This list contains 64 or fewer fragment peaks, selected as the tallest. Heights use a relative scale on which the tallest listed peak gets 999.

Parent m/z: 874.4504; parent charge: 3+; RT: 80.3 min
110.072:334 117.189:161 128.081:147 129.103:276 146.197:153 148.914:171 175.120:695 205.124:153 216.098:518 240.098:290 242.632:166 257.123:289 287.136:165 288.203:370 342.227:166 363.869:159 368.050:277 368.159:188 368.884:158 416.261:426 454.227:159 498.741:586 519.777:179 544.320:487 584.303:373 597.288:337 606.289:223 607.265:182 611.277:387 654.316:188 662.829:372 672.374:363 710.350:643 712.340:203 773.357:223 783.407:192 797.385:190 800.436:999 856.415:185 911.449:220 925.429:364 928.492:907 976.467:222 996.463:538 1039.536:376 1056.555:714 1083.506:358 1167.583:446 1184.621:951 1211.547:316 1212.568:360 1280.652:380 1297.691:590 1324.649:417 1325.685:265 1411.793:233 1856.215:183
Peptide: SSH[Carbamidomethyl]LEVSQASQLLQQQQQQQLR 0.40 or SSHLE[Carbamidomethyl]VSQASQLLQQQQQQQLR 0.15 or [Carbamidomethyl]-SSHLEVSQASQLLQQQQQQQLR 0.10
Precursor neutral mass: 2620.329 Da
Ion assignments for the leading candidate:
- immonium H, 110.072
- y1, 175.120
- internal SQ, 216.098
- internal QQ, 257.123
- internal SQA, 287.136
- y2, 288.203
- y3, 416.261
- b9++, 498.741
- y4, 544.320
- y9-NH3++, 584.303
- b11-H2O++, 597.288
- b11++, 606.289
- b5, 611.277
- b12-NH3++, 654.316
- b12++, 662.829
- y5, 672.374
- b6, 710.350
- b14++, 783.407
- b7, 797.385
- y6, 800.436
- b16++, 911.449
- b8, 925.429
- y7, 928.492
- b9, 996.463
- b18++, 1039.536
- y8, 1056.555
- b10, 1083.506
- b20++, 1167.583
- y9, 1184.621
- b11, 1211.547
- y10-NH3, 1280.652
- y10, 1297.691
- b12, 1324.649

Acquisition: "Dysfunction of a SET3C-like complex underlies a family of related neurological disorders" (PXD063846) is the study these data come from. Derived from Mus musculus. Recorded for this sample: strain: Flp-In T-REx 293; material: cells; genotype: TBLR1 knockout; treatment: bait: wild-type TBLR1-mCherry. Proteolysis: trypsin. Fragmentation technique: HCD.